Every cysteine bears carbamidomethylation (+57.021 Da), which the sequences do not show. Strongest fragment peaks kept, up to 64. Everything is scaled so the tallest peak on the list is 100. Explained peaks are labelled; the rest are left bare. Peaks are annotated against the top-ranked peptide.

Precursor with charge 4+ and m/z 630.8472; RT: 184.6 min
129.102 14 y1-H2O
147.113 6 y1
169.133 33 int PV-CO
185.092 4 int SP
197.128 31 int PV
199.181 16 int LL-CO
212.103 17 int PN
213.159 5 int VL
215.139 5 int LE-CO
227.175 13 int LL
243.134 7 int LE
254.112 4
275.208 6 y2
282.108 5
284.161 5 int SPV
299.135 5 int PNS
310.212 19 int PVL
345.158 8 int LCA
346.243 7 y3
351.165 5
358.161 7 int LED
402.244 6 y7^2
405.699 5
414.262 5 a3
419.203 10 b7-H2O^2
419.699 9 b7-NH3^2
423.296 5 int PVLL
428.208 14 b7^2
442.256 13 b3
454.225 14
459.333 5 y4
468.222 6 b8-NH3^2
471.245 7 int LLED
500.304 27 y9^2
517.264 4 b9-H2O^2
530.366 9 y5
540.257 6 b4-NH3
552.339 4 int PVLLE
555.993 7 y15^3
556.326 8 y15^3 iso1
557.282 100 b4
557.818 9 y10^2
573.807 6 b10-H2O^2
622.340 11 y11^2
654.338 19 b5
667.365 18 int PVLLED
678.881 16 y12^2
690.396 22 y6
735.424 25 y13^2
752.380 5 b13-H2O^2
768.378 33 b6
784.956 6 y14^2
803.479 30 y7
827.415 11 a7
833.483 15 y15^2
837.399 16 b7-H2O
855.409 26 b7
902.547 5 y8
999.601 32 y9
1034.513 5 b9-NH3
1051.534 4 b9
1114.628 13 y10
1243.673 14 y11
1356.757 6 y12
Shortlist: {"RWVDPNSPVLLEDPVLCALAKK": "high"}
Elemental formula: C114H186N30O32S
Precursor mass error: +1.1 ppm
Intensity explained: 96%
Precursor neutral mass: 2519.360 Da
Residues the ladder does not order: R1-V3

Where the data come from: Sample source (organism): Homo sapiens. The protease used was trypsin. Fragmentation = HCD.